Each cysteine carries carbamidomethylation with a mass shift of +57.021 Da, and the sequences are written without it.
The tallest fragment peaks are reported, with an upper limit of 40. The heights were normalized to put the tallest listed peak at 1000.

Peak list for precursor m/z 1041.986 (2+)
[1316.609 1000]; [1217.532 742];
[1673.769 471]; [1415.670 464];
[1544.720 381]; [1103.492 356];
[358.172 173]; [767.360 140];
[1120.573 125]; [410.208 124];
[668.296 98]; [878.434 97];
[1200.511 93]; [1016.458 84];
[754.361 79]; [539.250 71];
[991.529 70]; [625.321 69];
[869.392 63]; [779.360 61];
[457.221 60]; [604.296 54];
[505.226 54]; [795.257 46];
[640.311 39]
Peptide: YFVEEVVNSFDESDLYK [99%]
Formula: C96H135N19O33
Theoretical neutral mass: 2081.9470 Da
Intensity explained: 84%
Bonds covered: 10 of 16
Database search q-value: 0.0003
Measured neutral mass: 2081.957 Da
Stretches of unproven order: Y1-V3, S13-K17
Peak identities: 410.208: b3, 539.250: b4, 625.321: y5, 668.296: b5, 754.361: y6, 767.360: b6, 869.392: y7, 1016.458: y8, 1103.492: y9, 1200.511: y10-NH3, 1217.532: y10, 1316.609: y11, 1415.670: y12, 1544.720: y13, 1673.769: y14

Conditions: Organism(s): Arabidopsis thaliana. Conditions of this sample: material: rosette leaf, StrepTactin affinity eluate. The proteins had been digested by trypsin. Analysis was carried out on Q Exactive.